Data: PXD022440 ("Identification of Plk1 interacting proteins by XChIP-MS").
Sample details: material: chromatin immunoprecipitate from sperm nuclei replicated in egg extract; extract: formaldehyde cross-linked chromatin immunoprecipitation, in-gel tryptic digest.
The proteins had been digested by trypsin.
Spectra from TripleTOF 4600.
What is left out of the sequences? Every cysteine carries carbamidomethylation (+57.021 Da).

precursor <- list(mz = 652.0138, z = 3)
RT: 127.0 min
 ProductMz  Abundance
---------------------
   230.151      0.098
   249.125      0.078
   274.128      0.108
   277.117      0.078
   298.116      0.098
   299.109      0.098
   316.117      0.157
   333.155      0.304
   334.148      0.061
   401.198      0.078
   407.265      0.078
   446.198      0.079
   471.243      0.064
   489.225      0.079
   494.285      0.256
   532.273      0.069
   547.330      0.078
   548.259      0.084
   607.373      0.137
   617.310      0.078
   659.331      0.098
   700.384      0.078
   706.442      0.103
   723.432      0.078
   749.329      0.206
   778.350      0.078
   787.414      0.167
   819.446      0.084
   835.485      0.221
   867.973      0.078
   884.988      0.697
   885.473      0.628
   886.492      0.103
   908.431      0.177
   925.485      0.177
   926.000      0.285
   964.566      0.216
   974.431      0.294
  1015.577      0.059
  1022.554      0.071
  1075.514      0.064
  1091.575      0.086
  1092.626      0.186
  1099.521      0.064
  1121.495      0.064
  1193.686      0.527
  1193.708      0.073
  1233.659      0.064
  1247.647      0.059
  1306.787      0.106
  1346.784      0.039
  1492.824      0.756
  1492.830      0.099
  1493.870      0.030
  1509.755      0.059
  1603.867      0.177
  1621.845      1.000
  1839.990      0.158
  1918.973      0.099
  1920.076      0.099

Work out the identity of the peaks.
407.265 y3 +FIK; 607.373 y5 +LS; 706.442 y6 +V; 835.485 y7 +E; 1092.626 y9 +KE; 1193.686 y10 +T; 1306.787 y11 +I; 1492.824 y13 +GE; 1621.845 y14 +E; 884.988 y15^2 +F; 1839.990 y16 +A; 333.155 b3 +NAF; 1603.867 y14-H2O; 230.151 int TK; 249.125 int FE-CO; 277.117 int FE; 471.243 int EEVL

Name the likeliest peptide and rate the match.
NAFEGEITKEEVLSFIK
Confidence: almost certain